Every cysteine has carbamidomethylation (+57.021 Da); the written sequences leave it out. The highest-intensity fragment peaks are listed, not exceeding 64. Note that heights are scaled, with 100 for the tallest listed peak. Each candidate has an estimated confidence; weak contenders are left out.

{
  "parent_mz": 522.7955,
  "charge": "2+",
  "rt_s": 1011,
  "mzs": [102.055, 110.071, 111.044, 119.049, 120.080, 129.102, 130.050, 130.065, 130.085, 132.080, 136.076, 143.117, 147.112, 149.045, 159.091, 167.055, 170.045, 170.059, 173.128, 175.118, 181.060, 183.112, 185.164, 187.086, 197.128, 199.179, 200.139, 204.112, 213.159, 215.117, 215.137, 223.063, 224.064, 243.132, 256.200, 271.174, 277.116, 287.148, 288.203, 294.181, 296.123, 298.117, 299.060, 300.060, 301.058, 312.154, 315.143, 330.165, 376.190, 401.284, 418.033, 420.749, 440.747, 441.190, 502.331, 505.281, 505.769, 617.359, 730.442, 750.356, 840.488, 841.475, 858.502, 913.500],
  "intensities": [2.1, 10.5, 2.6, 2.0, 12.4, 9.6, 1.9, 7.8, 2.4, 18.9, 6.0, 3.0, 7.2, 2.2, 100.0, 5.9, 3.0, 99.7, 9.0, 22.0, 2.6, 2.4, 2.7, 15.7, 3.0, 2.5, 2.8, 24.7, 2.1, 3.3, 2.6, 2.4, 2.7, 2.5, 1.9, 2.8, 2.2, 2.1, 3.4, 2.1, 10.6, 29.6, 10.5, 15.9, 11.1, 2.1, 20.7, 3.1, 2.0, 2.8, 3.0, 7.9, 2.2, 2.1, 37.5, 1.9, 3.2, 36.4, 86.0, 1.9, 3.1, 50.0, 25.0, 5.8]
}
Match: WQIDTILR - 99%
Elemental formula: C48H77N13O13; Calculated mass: 1043.5764 Da; Explained intensity: 56%; Bonds covered: 7 of 7; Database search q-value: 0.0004; Protein: AP-1 complex subunit gamma (ap1g1, Q8I8U2); Location: 415-422; Measured neutral mass: 1043.576 Da; Residues the ladder does not order: none
Assignments: imm W at 159.091; y1 at 175.118; internal-TI-H2O at 197.128; internal-TI at 215.137; y2-NH3 at 271.174; a2 at 287.148; y2 at 288.203; b2-NH3 at 298.117; internal-IDT-H2O at 312.154; b2 at 315.143; internal-IDT at 330.165; y3 at 401.284; y7-H2O²⁺ at 420.749; y4 at 502.331; y5 at 617.359; y6 at 730.442; y7-H2O at 840.488; y7-NH3 at 841.475; y7 at 858.502

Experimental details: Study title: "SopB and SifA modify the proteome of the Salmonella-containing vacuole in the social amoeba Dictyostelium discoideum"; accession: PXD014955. Organisms in this study: Dictyostelium discoideum and Salmonella enterica subsp. enterica serovar Typhimurium str. 14028S. Enzyme used for proteolysis: trypsin. Recorded with HCD fragmentation (instrument: Q Exactive).